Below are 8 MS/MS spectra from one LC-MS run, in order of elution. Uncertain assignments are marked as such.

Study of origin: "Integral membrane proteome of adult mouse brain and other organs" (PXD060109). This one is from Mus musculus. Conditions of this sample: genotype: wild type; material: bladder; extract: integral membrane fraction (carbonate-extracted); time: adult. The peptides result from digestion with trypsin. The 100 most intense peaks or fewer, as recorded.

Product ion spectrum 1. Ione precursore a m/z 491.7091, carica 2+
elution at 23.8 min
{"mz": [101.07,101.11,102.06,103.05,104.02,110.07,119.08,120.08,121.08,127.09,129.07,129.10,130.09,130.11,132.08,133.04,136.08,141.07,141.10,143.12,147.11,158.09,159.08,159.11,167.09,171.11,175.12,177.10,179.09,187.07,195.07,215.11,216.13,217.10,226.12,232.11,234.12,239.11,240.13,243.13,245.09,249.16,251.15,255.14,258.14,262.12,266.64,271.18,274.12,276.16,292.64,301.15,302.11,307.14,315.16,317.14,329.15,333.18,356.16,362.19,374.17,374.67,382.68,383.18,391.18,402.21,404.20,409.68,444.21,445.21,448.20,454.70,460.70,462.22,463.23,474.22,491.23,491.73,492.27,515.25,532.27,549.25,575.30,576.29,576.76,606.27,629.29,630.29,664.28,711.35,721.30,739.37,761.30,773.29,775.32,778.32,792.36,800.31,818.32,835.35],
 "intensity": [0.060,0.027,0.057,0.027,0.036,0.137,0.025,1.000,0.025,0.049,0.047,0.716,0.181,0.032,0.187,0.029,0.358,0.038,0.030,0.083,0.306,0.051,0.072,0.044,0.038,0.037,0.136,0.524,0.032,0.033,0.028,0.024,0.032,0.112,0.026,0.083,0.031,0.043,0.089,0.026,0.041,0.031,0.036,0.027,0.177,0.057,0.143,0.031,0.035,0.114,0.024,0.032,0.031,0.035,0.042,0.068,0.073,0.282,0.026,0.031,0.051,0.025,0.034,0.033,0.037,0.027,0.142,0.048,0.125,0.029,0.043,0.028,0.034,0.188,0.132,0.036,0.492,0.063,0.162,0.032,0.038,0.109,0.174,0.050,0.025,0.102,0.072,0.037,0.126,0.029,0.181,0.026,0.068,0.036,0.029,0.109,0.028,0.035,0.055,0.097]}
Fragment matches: 147.11 y1 +K; 333.18 y2 +E[Carbamidomethyl]; 448.20 y3 +D; 549.25 y4 +T; 606.27 y5 +G; 721.30 y6 +D; 835.35 y7 +N; 262.12 b2 +FN; 129.10 y1-H2O; 130.09 y1-NH3; 315.16 y2-H2O; 818.32 y7-NH3; 245.09 b2-NH3; 234.12 a2; 101.11 immonium K; 120.08 immonium F; 121.08 immonium F iso1; 130.11 y1-H2O iso1
Best candidate: FNDGTDE[Carbamidomethyl]K
Probability correct: 0.60
Other possibilities: FNDGTD[Carbamidomethyl]EK, 0.15

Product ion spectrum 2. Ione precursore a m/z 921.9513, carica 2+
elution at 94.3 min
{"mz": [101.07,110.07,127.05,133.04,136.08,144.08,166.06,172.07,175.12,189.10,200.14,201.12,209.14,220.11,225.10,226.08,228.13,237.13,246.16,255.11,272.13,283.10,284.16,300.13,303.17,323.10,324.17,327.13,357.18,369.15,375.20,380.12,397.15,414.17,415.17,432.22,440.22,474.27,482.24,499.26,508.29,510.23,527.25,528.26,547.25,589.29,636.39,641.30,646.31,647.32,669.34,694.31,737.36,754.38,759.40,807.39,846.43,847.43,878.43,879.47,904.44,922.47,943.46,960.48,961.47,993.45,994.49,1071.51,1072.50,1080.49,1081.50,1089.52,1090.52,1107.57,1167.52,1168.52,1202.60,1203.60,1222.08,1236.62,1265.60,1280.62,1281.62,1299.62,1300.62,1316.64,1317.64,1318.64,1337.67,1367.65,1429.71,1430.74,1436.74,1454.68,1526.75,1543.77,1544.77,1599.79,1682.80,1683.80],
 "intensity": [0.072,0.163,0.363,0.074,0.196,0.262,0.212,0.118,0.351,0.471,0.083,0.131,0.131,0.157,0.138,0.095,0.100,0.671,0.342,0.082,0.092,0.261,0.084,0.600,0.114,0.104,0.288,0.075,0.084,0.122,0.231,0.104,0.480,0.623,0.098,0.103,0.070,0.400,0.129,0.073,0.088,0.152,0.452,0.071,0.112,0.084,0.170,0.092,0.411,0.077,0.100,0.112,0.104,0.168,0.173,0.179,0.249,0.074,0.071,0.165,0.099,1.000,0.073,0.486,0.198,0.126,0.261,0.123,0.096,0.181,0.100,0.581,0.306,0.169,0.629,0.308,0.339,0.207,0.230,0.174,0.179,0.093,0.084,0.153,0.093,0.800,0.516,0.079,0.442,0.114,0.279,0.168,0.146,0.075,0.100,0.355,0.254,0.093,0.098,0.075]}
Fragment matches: 175.12 y1 +R; 246.16 y2 +A; 375.20 y3 +E; 474.27 y4 +V; 589.29 y5 +D; 646.31 y6 +G; 759.40 y7 +L; 846.43 y8 +S; 960.48 y9 +N; 1089.52 y10 +E; 1202.60 y11 +L; 1316.64 y12 +N; 1429.71 y13 +I; 1543.77 y14 +N; 172.07 b1 +[Carbamidomethyl]-N; 300.13 b2 +Q; 414.17 b3 +N; 527.25 b4 +I; 641.30 b5 +N; 754.38 b6 +L; 943.46 y9-NH3; 1071.51 y10-H2O; 1299.62 y12-NH3; 1526.75 y14-NH3; 283.10 b2-NH3; 397.15 b3-NH3; 510.23 b4-NH3; 737.36 b6-NH3; 144.08 a1; 272.13 a2; 499.26 a4; 200.14 int. NI-CO; 201.12 int. SL; 228.13 int. NI; 357.18 int. NLE; 101.07 immonium Q; 415.17 b3 iso1; 528.26 b4 iso1; 647.32 y6 iso1; 847.43 y8 iso1; 961.47 y9 iso1; 1072.50 y10-H2O iso1; 1090.52 y10 iso1; 1203.60 y11 iso1; 1300.62 y12-NH3 iso1; 1317.64 y12 iso1; 1318.64 y12 iso2; 1544.77 y14 iso1
Best candidate: [Carbamidomethyl]-NQNINLENSLGDVEAR
Probability correct: 0.65

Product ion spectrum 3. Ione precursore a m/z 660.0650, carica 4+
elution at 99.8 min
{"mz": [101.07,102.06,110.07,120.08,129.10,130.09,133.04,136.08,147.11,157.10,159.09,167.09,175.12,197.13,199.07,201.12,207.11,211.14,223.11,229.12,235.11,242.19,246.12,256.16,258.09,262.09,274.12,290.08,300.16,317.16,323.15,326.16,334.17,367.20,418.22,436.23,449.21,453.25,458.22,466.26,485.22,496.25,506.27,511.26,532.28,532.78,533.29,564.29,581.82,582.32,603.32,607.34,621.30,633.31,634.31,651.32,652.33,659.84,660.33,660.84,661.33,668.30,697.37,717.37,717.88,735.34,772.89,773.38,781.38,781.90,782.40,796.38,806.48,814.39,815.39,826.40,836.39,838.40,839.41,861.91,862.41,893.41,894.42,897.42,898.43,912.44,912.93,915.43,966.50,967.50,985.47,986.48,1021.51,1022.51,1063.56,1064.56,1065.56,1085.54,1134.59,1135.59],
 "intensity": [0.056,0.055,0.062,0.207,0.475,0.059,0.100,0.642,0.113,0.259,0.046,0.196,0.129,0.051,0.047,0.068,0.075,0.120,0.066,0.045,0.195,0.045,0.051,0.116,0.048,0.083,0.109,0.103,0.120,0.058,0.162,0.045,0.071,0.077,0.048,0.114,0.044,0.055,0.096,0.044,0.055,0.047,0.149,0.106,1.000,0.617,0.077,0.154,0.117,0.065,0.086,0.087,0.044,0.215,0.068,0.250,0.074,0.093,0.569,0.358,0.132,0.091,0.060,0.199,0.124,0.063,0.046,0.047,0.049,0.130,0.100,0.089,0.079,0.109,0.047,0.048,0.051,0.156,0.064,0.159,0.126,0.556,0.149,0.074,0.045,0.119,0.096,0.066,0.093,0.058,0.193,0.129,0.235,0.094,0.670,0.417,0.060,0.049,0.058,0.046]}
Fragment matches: 175.12 y1 +R; 506.27 y4 +SLM; 621.30 y5 +D; 735.34 y6 +N; 836.39 y7 +T; 893.41 y8 +G; 1021.51 y9 +K; 511.26 y9²⁺; 1134.59 y10 +L; 603.32 y11²⁺ +A; 717.37 y13²⁺ +ID; 781.90 y14²⁺ +E; 861.91 y15²⁺ +C[Carbamidomethyl]; 912.44 y16²⁺ +T; 323.15 b2 +H[Carbamidomethyl]Q; 436.23 b3 +I; 564.29 b4 +Q; 651.32 b5 +S; 326.16 b5²⁺; 814.39 b6 +Y; 915.43 b7 +T; 458.22 b7²⁺; 772.89 y14-H2O²⁺; 773.38 y14-NH3²⁺; 418.22 b3-H2O; 633.31 b5-H2O; 317.16 b5-H2O²⁺; 796.38 b6-H2O; 897.42 b7-H2O; 449.21 b7-H2O²⁺; 167.09 a1; 201.12 int. SL; 229.12 int. ID; 242.19 int. LK; 262.09 int. TC[Carbamidomethyl]; 290.08 int. C[Carbamidomethyl]E; 300.16 int. IDA; 101.07 immonium Q; 102.06 immonium E; 110.07 immonium H; 133.04 immonium C(cam); 136.08 immonium Y; 634.31 b5-H2O iso1; 652.33 b5 iso1; 717.88 y13²⁺ iso1; 782.40 y14²⁺ iso1; 815.39 b6 iso1; 862.41 y15²⁺ iso1; 894.42 y8 iso1; 898.43 b7-H2O iso1; 912.93 y16²⁺ iso1; 1022.51 y9 iso1; 1135.59 y10 iso1
Best candidate: H[Carbamidomethyl]QIQSYTC[Carbamidomethyl]EIDALKGTNDSLMR
Probability correct: 0.60
Other possibilities: [Carbamidomethyl]-HQIQSYTC[Carbamidomethyl]EIDALKGTNDSLMR, 0.10

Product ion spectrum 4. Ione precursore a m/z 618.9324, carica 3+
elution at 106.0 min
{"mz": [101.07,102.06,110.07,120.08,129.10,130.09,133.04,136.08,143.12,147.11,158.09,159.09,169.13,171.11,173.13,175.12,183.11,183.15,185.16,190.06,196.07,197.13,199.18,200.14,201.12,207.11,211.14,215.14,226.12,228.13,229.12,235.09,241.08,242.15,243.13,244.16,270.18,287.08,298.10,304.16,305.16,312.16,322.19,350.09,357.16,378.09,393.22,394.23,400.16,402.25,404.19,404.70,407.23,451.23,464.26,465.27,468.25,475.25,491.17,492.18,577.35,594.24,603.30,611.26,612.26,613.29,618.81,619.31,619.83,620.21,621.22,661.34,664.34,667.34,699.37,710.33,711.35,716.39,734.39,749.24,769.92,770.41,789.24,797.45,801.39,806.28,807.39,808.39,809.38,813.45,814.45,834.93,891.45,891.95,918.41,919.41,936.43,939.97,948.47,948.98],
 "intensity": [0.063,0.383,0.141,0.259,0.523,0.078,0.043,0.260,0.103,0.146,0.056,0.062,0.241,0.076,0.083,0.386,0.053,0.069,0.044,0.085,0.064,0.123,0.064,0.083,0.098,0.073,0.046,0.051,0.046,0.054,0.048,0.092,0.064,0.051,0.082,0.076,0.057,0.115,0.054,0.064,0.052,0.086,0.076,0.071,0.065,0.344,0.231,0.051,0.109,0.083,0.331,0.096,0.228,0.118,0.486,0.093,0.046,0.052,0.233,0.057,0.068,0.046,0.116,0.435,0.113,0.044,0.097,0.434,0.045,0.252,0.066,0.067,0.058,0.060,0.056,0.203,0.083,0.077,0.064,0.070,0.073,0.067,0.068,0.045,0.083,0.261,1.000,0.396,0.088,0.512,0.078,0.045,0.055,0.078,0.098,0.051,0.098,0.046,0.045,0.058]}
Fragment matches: 175.12 y1 +R; 304.16 y2 +E; 451.23 y3 +F; 226.12 y3²⁺; 611.26 y4 +C[Carbamidomethyl]; 710.33 y5 +V; 807.39 y6 +P; 404.19 y6²⁺; 936.43 y7 +E; 378.09 b2 +[Carbamidomethyl]-C[Carbamidomethyl]C[Carbamidomethyl]; 491.17 b3 +L; 806.28 b6 +EEG; 158.09 y1-NH3; 594.24 y4-NH3; 918.41 y7-H2O; 919.41 y7-NH3; 190.06 a1; 350.09 a2; 357.16 int. PVC[Carbamidomethyl]; 102.06 immonium E; 120.08 immonium F; 133.04 immonium C(cam); 404.70 y6²⁺ iso1; 492.18 b3 iso1; 612.26 y4 iso1; 808.39 y6 iso1
Best candidate: [Carbamidomethyl]-C[Carbamidomethyl]C[Carbamidomethyl]LEEGLEPVC[Carbamidomethyl]FER
Probability correct: 0.90
Elemental formula: C76H119N21O27S3; Calculated mass: 1853.7746 Da; Backbone bonds with an ion: 10 of 13; Organism: Mus musculus; Stretches of unproven order: C1-C2, E4-G6

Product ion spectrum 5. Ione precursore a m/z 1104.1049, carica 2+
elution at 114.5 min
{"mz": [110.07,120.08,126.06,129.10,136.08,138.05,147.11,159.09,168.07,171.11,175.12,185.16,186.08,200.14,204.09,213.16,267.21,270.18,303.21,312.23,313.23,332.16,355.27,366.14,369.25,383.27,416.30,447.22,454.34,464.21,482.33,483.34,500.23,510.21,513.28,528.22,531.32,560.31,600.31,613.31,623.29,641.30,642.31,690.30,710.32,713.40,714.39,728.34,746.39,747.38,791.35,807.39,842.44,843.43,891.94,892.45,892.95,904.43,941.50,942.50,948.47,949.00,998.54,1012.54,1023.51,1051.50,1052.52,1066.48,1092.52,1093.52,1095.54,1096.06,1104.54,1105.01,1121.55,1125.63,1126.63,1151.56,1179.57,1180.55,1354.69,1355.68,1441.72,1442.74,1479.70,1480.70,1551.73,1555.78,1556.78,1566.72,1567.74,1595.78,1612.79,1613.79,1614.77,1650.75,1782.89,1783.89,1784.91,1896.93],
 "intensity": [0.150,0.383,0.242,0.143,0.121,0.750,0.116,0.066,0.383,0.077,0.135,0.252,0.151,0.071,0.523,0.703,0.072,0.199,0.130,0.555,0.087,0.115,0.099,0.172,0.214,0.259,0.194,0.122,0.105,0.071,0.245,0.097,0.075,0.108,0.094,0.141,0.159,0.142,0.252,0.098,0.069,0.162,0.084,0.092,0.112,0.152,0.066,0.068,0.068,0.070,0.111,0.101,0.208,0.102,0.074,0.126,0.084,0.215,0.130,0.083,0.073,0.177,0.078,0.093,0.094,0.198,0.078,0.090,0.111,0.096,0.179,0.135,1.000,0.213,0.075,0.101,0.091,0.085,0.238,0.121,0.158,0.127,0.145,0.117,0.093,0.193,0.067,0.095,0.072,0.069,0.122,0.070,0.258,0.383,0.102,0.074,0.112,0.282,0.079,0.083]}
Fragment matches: 147.11 y1 +K; 513.28 y4 +H[Carbamidomethyl]TA; 600.31 y5 +S; 713.40 y6 +I; 842.44 y7 +E; 941.50 y8 +V; 1012.54 y9 +A; 1125.63 y10 +L; 1354.69 y13 +GGD; 1441.72 y14 +S; 1555.78 y15 +N; 1612.79 y16 +G; 1782.89 y18 +GI; 891.94 y18²⁺; 213.16 b2 +VI; 312.23 b3 +V; 482.33 b5 +IG; 129.10 y1-H2O; 200.14 y2-H2O; 1595.78 y16-NH3; 185.16 a2; 454.34 a5; 270.18 int. VIG; 383.27 int. IVIG; 110.07 immonium H; 313.23 b3 iso1; 483.34 b5 iso1; 942.50 y8 iso1; 1126.63 y10 iso1; 1556.78 y15 iso1; 1613.79 y16 iso1
Best candidate: VIVIGIGNSGGDLAVEISH[Carbamidomethyl]TAK
Probability correct: 0.75

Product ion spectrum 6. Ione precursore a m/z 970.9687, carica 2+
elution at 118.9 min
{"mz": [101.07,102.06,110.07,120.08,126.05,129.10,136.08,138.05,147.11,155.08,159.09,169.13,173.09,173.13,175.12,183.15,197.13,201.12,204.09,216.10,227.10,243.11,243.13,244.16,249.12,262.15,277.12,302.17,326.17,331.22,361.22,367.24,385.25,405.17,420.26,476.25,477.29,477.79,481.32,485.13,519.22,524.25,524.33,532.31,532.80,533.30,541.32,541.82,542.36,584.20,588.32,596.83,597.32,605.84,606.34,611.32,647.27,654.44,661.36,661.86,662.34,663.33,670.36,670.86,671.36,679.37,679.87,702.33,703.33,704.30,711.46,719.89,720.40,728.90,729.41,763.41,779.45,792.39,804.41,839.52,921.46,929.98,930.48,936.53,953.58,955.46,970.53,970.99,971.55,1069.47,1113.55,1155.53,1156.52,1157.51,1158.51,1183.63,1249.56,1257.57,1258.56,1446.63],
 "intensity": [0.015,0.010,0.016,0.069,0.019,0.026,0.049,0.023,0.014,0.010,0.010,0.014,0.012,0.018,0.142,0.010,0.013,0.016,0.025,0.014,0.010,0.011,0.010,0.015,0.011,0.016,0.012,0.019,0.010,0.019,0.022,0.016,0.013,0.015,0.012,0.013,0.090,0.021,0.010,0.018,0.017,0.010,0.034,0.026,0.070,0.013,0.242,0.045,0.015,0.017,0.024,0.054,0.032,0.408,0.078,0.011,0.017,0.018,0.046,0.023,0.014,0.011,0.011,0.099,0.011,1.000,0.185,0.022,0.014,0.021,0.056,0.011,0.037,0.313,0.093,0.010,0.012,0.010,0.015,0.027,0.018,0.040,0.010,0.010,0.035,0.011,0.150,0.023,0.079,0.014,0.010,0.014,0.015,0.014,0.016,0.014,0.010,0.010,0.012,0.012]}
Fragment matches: 175.12 y1 +R; 331.22 y2 +R; 654.44 y5 +LPL; 711.46 y6 +G; 839.52 y7 +Q; 477.29 y8²⁺ +N; 541.32 y9²⁺ +Q; 605.84 y10²⁺ +E; 679.37 y11²⁺ +F; 728.90 y12²⁺ +V; 804.41 y13²⁺ +C[Trioxidation]; 485.13 b4; 584.20 b5 +V; 524.33 y4-NH3; 936.53 y8-NH3; 532.80 y9-NH3²⁺; 596.83 y10-H2O²⁺; 597.32 y10-NH3²⁺; 670.36 y11-H2O²⁺; 670.86 y11-NH3²⁺; 719.89 y12-H2O²⁺; 720.40 y12-NH3²⁺; 243.11 int. QN; 249.12 int. FE-CO; 277.12 int. FE; 367.24 int. PLR; 519.22 int. FEQN; 101.07 immonium Q; 102.06 immonium E; 120.08 immonium F; 477.79 y8²⁺ iso1; 533.30 y9-NH3²⁺ iso1; 606.34 y10²⁺ iso1; 679.87 y11²⁺ iso1; 729.41 y12²⁺ iso1
Best candidate: DAFC[Trioxidation]VFEQNQGLPLRR
Probability correct: 0.90
Elemental formula: C83H129N25O27S; Calculated mass: 1939.9210 Da; Backbone bonds with an ion: 11 of 15; Organism: Mus musculus; Stretches of unproven order: D1-F3, L12-L14

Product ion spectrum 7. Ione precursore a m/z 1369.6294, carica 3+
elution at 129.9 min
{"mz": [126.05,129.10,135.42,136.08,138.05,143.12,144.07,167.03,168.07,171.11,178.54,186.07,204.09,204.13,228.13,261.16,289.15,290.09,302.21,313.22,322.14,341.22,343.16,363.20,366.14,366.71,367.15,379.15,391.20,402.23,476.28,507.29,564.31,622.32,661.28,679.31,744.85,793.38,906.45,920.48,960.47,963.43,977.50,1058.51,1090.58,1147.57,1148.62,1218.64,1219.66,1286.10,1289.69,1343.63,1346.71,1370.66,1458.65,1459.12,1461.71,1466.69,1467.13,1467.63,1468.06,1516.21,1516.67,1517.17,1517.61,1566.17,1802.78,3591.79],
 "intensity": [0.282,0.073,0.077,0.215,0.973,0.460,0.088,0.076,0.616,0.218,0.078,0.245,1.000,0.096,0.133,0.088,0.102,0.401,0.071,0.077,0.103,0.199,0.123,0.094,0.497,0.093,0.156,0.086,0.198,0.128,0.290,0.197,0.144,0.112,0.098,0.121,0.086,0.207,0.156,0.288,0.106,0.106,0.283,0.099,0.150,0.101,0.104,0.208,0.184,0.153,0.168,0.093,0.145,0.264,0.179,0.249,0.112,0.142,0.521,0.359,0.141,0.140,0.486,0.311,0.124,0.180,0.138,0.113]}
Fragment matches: -
Best candidate: unidentified

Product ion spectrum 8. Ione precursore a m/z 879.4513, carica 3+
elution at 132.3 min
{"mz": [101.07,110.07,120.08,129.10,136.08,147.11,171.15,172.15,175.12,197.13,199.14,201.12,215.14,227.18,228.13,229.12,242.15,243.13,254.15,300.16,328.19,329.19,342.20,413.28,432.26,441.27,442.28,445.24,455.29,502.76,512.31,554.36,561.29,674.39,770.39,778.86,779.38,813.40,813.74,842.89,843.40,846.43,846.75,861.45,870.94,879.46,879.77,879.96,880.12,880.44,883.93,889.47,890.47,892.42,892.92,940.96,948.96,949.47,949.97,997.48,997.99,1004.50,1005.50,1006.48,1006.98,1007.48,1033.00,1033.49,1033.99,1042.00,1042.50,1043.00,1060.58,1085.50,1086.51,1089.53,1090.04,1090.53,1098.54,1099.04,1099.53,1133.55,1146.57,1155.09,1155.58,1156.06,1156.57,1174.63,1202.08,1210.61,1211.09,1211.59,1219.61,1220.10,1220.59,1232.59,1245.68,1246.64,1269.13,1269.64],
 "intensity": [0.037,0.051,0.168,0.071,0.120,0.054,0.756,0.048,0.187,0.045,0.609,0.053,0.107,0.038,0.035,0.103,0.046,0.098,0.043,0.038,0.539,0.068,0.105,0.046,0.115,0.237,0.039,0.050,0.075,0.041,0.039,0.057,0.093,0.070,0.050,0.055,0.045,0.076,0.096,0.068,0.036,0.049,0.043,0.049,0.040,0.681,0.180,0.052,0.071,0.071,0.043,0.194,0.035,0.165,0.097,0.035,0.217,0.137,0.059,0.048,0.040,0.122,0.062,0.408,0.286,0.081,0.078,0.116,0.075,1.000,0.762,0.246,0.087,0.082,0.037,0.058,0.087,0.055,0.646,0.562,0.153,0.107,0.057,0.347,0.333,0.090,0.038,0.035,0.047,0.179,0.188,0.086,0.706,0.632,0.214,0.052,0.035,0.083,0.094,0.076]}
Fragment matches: -
Best candidate: unassigned